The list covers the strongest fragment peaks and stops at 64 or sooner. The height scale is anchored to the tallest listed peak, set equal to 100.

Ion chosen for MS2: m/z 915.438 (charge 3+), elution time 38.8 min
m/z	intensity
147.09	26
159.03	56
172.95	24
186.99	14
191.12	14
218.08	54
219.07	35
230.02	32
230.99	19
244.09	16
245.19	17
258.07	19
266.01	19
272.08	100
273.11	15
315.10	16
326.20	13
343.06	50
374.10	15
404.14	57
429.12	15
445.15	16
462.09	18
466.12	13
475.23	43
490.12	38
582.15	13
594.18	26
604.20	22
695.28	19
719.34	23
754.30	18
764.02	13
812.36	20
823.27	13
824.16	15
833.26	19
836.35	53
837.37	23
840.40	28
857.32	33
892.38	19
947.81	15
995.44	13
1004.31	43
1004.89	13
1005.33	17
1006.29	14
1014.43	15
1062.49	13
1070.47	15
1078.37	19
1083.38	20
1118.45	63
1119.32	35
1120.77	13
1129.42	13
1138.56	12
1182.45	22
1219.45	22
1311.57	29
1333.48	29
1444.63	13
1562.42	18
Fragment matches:
147.09 → y1 +K
218.08 → y2 +A
404.14 → y3 +W
475.23 → y4 +A
604.20 → y5 +E
719.34 → y6 +D
833.26 → y7 +N
1004.31 → y9 +GN
1118.45 → y10 +N
1219.45 → y11 +T
1333.48 → y12 +N
1014.43 → y18^2
1078.37 → y19^2 +K
172.95 → b2 +GD
272.08 → b3 +V
343.06 → b4 +A
490.12 → b5 +F
1083.38 → b10
1182.45 → b11 +V
836.35 → b8-H2O
754.30 → b14-H2O^2
244.09 → a3
315.10 → a4
159.03 → immonium W
1119.32 → y10 13C
Best candidate: GDVAFVKHQTVTQNTNGNNDEAWAK
Estimated confidence: confident, 99%
Alternatives: none close
Modifications: none
Chemical formula: C117H178N36O41
Theoretical neutral mass: 2743.2950 Da
Share of listed intensity explained: 56%
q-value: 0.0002
Observed mass: 2743.292 Da
Stretches of unproven order: G1-D2, H8-T10, T12-Q13, G17-N18

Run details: The digest was prepared with trypsin. Fragmentation technique: HCD. Fragment tolerance: 0.5 m/z.